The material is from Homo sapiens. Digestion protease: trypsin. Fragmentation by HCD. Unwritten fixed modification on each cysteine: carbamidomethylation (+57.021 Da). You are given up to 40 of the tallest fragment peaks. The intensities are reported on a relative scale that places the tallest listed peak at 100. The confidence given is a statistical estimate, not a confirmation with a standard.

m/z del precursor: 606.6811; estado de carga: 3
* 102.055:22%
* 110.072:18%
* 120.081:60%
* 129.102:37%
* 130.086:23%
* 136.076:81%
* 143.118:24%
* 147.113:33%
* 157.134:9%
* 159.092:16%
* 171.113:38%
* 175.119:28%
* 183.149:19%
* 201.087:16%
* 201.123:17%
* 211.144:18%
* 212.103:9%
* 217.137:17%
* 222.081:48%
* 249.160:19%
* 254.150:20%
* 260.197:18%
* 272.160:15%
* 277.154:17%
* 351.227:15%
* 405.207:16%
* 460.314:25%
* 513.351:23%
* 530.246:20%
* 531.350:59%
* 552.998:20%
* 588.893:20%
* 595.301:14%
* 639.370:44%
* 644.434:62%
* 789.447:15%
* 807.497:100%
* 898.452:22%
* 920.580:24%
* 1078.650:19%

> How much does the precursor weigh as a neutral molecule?
The calculation (m/z − 1.00728) × 3 returns 1817.021 Da.

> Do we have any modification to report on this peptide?
Yes, it has deamidation on Q4.

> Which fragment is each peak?
y1 +K = 147.113; y2 +I = 260.197; y4 +SL = 460.314; y5 +A = 531.350; y6 +L = 644.434; y7 +Y = 807.497; y8 +L = 920.580; y10 +SA = 1078.650; b2 +VA = 171.113; b5 +EQ[+0.9840]T = 530.246; b9 = 898.452; y1-H2O = 129.102; y1-NH3 = 130.086; a2 = 143.118; a3 = 272.160; int(PL-CO) = 183.149; int(AE) = 201.087; int(LS) = 201.123; int(PL) = 211.144; int(LY-CO) = 249.160; int(LY) = 277.154; immonium E = 102.055; immonium Y = 136.076

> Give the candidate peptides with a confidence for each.
VAEQ[+0.9840]TPLSALYLASLIK
Match probability: 99%

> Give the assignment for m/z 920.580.
You are looking at y8 at m/z 920.580, which corresponds to the last 8 residues (LYLASLIK), charge 1+.

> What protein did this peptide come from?
Aldehyde dehydrogenase X, mitochondrial (ALDH1B1, P30837), residues 210 to 226.

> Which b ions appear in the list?
b2, b5 and b9.

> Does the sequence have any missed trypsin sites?
No.